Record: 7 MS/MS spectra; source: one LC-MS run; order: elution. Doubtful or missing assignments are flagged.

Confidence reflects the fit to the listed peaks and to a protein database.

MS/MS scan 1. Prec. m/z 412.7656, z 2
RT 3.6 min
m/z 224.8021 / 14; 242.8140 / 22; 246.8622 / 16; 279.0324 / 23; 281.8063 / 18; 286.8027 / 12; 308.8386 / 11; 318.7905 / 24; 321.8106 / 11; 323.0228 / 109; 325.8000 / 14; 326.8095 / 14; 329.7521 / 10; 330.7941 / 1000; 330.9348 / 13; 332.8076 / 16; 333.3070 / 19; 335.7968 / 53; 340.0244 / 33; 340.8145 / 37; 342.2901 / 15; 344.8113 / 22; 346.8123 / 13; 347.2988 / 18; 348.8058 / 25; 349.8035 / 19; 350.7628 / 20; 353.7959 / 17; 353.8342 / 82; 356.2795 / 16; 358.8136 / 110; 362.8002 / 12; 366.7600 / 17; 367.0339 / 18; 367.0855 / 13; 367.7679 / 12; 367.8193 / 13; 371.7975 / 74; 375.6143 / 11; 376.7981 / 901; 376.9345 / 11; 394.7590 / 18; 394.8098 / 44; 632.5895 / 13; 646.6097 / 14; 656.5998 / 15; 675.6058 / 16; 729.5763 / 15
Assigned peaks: no ion series assigned
Candidate: no confident match

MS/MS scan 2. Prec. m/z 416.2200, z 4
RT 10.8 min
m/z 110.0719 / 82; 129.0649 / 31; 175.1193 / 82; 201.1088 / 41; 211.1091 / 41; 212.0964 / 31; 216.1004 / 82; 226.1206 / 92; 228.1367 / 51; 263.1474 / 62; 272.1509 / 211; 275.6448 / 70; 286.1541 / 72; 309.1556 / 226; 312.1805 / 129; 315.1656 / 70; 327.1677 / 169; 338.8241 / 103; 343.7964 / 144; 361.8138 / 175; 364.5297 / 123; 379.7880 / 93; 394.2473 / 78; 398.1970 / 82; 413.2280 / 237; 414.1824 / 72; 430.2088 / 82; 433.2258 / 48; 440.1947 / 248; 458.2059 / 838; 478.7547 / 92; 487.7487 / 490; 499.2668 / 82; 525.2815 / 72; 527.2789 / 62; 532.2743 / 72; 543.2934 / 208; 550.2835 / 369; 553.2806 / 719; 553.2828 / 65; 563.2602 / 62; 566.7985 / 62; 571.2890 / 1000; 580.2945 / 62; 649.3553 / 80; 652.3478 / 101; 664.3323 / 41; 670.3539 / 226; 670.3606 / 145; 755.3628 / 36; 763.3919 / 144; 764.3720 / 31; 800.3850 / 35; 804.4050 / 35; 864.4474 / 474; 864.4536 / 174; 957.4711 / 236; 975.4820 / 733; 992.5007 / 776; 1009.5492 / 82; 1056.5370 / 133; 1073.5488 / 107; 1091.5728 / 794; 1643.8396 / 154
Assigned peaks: no ion series assigned
Candidate: not identified

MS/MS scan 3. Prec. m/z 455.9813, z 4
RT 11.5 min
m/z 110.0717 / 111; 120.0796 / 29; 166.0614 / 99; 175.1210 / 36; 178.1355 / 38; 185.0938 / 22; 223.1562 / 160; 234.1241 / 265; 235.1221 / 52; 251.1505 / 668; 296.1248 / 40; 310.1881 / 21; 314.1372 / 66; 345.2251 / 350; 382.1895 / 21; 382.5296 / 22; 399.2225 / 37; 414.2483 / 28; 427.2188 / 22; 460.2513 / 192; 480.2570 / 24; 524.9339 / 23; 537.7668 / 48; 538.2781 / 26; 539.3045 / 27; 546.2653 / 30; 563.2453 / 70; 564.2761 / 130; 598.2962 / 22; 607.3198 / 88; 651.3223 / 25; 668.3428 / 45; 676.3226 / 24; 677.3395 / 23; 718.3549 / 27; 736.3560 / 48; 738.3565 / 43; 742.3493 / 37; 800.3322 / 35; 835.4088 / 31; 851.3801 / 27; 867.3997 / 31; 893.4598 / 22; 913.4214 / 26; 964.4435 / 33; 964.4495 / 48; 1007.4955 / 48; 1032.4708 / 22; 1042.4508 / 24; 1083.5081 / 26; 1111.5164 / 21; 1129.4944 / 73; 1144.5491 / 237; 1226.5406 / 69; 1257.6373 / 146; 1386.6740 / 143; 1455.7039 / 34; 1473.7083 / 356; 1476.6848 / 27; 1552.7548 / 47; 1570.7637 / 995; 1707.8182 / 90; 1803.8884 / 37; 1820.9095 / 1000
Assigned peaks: 564.2761: y9-H2O++; 110.0717: H immonium; 563.2453: b5; 537.7668: y8++; 668.3428: y5; 175.1210: y1; 120.0796: F immonium; 539.3045: y4; 651.3223: y5-NH3; 480.2570: y7++; 676.3226: b6; 382.5296: y9+++
Candidate: KFDGDIADYKEHVQR
Conf.: fair, 70%
Other candidates: n/a

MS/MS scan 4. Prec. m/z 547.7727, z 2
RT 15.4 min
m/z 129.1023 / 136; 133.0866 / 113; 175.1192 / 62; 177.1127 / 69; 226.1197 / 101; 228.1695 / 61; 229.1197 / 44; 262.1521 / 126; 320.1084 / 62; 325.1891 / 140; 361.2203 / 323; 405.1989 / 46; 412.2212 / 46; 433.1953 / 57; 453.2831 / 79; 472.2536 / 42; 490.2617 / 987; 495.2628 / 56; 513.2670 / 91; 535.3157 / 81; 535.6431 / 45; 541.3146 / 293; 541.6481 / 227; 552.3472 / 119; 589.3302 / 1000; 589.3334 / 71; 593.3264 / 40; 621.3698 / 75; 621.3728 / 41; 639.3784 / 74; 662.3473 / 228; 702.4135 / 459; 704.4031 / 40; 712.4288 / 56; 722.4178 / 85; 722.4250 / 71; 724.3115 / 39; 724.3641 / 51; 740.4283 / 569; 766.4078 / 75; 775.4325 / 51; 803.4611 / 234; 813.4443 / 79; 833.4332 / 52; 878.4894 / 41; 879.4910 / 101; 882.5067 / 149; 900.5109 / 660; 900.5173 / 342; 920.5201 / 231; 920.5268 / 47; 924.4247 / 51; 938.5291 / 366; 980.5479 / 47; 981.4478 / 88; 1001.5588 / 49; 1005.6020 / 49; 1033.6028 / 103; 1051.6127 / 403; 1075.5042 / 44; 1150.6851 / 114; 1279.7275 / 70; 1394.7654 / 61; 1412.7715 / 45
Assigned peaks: 662.3473: y6; 981.4478: y9; 175.1192: y1; 320.1084: b3; 433.1953: b4; 924.4247: y8; 775.4325: y7; 405.1989: a4
Candidate: LGC(mmts)ILSATDR
Conf.: fair, 75%
Other candidates: n/a

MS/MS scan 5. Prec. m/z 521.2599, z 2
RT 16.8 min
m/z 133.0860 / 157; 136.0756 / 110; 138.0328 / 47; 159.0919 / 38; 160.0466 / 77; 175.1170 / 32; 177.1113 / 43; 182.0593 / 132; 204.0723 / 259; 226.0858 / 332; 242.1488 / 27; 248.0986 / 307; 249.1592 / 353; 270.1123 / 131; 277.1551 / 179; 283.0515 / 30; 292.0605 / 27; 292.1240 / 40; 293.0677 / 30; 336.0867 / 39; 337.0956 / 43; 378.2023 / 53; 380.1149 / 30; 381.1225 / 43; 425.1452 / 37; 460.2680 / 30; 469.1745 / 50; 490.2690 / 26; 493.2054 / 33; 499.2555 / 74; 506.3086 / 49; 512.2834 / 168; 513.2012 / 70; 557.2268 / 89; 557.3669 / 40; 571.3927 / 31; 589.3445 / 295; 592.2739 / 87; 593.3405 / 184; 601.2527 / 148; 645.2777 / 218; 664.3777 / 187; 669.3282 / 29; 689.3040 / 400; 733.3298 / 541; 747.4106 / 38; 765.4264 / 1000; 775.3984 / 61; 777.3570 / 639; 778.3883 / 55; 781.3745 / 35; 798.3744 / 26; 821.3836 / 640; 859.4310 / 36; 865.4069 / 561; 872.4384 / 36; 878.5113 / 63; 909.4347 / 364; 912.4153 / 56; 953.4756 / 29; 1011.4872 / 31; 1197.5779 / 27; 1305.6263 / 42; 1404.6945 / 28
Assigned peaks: no ion series assigned
Candidate: no reliable match

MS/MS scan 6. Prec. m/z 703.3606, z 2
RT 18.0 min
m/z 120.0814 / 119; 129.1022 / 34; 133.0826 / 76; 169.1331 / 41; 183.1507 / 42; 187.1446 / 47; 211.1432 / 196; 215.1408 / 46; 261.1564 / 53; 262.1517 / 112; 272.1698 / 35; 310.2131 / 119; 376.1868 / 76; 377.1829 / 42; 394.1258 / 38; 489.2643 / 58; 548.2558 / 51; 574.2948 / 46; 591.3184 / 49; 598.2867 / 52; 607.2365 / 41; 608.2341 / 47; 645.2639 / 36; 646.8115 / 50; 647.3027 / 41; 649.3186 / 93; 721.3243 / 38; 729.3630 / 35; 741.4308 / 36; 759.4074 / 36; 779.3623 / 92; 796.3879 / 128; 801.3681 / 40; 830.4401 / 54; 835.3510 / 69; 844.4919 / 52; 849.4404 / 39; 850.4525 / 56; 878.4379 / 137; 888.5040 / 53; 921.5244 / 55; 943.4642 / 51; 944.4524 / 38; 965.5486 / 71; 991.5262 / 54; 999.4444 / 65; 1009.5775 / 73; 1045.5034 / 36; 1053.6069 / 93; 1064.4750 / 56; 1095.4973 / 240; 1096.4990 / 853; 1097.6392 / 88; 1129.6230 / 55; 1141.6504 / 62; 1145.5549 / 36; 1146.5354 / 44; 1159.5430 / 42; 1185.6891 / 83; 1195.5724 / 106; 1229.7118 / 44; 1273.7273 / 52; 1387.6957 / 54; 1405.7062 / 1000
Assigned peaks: no ion series assigned
Candidate: unknown

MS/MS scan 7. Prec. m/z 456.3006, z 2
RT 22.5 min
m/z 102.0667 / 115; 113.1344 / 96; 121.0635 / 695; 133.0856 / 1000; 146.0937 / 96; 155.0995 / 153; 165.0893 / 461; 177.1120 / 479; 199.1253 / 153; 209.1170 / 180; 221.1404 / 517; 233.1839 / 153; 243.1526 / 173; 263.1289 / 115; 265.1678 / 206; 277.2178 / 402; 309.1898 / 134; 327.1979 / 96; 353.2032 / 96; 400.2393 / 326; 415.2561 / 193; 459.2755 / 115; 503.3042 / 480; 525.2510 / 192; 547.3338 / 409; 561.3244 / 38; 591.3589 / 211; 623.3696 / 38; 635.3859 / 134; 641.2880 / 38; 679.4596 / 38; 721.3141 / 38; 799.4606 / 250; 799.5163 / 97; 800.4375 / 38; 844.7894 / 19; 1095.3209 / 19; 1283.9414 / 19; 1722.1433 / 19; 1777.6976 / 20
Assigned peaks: no ion series assigned
Candidate: no reliable match

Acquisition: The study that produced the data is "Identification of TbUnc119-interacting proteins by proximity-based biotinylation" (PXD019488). The sample material stems from Trypanosoma brucei. Sample conditions: strain: procyclic form; material: cells; genotype: N-terminal BioID2 fusion of TbUnc119 (3HA-BioID2-TbUnc119), cumate-inducible; treatment: proximity biotinylation bait: TbUnc119; extract: streptavidin affinity-purified biotinylated proteins, on-bead trypsin digest. Digestion of the proteins employed trypsin. The peptides were measured on TripleTOF 5600.